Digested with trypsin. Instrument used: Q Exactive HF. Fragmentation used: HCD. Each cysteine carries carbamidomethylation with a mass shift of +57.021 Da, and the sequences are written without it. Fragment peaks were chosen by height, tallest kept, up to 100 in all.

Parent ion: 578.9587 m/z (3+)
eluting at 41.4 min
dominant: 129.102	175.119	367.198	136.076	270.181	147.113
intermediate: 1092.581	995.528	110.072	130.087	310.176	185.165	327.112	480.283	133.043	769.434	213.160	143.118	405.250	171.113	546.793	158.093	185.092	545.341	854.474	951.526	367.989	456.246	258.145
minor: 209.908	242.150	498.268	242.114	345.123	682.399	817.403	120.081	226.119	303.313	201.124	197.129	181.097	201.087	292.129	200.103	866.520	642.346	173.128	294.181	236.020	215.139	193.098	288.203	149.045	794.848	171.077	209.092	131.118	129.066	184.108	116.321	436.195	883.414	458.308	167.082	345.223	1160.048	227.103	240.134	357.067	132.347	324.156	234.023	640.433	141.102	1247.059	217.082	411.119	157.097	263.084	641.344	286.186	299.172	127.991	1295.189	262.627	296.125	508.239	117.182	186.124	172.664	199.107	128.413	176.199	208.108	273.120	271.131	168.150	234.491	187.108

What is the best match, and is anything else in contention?
VAQPSCPPESHSLGLR, probability 0.99

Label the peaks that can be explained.
110.07: immonium H, 133.04: immonium C(cam), 143.12: a(2), 158.09: y(1)-NH3, 171.11: b(2), 175.12: y(1), 240.13: int(SLG-H2O), 258.15: int(SLG), 288.20: y(2), 299.17: b(3), 324.16: int(PPE), 327.11: int(PSC-H2O), 345.12: int(PSC), 345.22: y(3), 458.31: y(4), 498.27: y(9)++, 545.34: y(5), 546.79: y(10)++, 682.40: y(6), 769.43: y(7), 995.53: y(9), 1092.58: y(10)